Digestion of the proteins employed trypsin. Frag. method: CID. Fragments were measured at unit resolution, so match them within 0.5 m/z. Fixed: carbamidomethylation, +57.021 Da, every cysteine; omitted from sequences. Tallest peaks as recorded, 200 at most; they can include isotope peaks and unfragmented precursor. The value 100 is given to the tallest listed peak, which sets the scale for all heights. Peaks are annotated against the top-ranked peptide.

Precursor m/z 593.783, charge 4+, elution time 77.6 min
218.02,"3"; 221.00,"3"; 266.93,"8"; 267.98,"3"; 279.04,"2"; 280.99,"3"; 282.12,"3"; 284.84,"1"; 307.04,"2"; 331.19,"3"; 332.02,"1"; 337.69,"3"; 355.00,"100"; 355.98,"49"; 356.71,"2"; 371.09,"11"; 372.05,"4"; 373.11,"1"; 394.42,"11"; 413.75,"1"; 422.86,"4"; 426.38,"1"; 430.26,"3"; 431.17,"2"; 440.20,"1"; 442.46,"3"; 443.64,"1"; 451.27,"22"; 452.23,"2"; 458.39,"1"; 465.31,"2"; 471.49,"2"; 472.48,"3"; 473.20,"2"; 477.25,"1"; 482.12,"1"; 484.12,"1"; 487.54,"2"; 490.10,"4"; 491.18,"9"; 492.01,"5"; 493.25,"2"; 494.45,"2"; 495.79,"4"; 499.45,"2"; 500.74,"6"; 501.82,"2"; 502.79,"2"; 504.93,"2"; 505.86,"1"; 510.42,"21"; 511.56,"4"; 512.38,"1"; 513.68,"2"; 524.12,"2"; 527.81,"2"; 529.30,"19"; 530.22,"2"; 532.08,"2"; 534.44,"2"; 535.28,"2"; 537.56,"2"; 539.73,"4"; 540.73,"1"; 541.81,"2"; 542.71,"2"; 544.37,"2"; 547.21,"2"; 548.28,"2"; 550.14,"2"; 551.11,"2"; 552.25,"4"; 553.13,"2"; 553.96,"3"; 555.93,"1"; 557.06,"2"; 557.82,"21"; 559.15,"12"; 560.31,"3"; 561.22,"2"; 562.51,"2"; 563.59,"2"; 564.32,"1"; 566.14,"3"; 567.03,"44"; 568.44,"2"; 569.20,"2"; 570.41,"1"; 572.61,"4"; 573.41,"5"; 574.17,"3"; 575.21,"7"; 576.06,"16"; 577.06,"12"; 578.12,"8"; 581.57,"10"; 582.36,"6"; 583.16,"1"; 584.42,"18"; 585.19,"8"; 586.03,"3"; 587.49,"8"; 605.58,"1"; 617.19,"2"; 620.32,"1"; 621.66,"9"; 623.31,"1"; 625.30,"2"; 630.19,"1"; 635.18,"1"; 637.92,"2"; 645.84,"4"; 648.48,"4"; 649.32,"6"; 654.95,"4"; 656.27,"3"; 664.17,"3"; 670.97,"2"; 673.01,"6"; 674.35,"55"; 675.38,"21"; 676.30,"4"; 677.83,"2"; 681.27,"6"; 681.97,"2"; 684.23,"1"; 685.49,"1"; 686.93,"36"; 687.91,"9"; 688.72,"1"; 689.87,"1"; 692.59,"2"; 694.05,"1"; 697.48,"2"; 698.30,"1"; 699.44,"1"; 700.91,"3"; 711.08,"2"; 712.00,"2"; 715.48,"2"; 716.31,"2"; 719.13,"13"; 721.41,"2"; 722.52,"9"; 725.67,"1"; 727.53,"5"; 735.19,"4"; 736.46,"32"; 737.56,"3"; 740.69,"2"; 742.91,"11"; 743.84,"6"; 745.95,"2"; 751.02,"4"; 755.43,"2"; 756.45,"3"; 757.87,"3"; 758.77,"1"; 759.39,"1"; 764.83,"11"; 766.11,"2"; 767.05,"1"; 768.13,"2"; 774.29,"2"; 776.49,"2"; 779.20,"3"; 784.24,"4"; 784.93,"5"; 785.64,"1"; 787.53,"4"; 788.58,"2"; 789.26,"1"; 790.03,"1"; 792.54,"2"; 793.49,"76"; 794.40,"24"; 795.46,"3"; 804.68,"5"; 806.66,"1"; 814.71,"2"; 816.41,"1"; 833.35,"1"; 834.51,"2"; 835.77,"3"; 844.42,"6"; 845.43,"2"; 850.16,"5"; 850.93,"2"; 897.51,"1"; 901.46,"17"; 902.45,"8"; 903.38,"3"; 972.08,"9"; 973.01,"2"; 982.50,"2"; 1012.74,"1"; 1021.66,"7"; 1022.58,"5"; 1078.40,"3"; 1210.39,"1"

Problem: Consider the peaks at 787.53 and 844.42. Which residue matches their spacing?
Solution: Gap 56.89: glycine (G), residue mass 57.02.

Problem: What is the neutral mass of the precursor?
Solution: Computed: 2371.103 Da. Method: (m/z − 1.00728) × 4.

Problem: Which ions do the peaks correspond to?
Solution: 331.19 [y3], 394.42 [y7^2+], 430.26 [y4], 451.27 [y9^2+], 559.15 [y5], 560.31 [y5 iso1], 576.06 [b5-H2O], 621.66 [b10^2+], 674.35 [y6], 675.38 [y6 iso1], 686.93 [b11^2+], 736.46 [b12^2+], 764.83 [b13^2+], 787.53 [y7], 788.58 [y7 iso1], 793.49 [b14^2+], 844.42 [y8], 845.43 [y8 iso1], 901.46 [y9], 902.45 [y9 iso1], 972.08 [b17^2+], 1078.40 [b9]

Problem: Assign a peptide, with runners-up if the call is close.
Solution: YDDISEHAFYMVGGIDEVIAK, 0.99